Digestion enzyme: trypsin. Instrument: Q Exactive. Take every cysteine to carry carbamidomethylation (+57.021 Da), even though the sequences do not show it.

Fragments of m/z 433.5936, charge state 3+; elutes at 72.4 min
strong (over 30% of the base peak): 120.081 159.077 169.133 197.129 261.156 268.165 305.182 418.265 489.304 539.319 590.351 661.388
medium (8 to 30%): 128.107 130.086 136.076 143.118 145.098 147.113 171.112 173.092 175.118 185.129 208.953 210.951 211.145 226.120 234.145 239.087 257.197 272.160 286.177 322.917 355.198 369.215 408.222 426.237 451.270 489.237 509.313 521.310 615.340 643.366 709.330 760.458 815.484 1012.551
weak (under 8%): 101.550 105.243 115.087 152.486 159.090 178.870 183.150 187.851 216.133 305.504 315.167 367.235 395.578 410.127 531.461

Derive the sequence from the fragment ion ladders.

Taking the precursor at m/z 433.5936 with its charge of 3+, we get a neutral mass of 1297.759 Da.

Series: y; read from: C-terminus; start: water plus a proton (19.018):
y1 147.113: +128.095 = K
y2 234.145: +87.032 = S
y3 305.182: +71.037 = A
y4 418.265: +113.083 = L/I
y5 489.304: +71.039 = A
y6 590.351: +101.047 = T
y7 661.388: +71.037 = A
y8 760.458: +99.070 = V
Subtract the last y ion from the whole peptide (MH+): 538.31 = a gap (residues unknown)

b ions read from the N-terminal end; the starting point is a proton (1.007):
b2 159.077: +158.070 = a mass that would fit A + S, or G + T
b3 272.160: +113.083 = L/I
b4 369.215: +97.055 = P
b6 539.319: +170.104 = a mass that would fit A + V, or G + L/I

Together the steps give [gap 158.070]LP[gap 170.104]VATALASK, with each open stretch written as its mass. Leu and Ile weigh the same, so both are written L.

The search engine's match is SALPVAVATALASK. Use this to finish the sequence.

158.070 Da is SA, whose residues add up to 158.069.
170.104 Da is VA, whose residues add up to 170.106.
The whole peptide comes to 1297.761 Da, against 1297.759 measured.

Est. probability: 99%
Explained peaks:
m/z 147.113: y1
m/z 234.145: y2
m/z 305.182: y3
m/z 418.265: y4
m/z 489.304: y5
m/z 590.351: y6
m/z 661.388: y7
m/z 760.458: y8
m/z 159.077: b2
m/z 272.160: b3
m/z 369.215: b4
m/z 539.319: b6
m/z 130.086: y1-NH3
m/z 216.133: y2-H2O
m/z 521.310: b6-H2O
m/z 143.118: internal VA-CO
m/z 145.098: internal AT-CO
m/z 169.133: internal PV-CO
m/z 171.112: internal VA
m/z 173.092: internal AT
m/z 183.150: internal LP-CO
m/z 185.129: internal AL
m/z 197.129: internal PV
m/z 211.145: internal LP
m/z 268.165: internal PVA
m/z 286.177: internal TAL
m/z 367.235: internal PVAV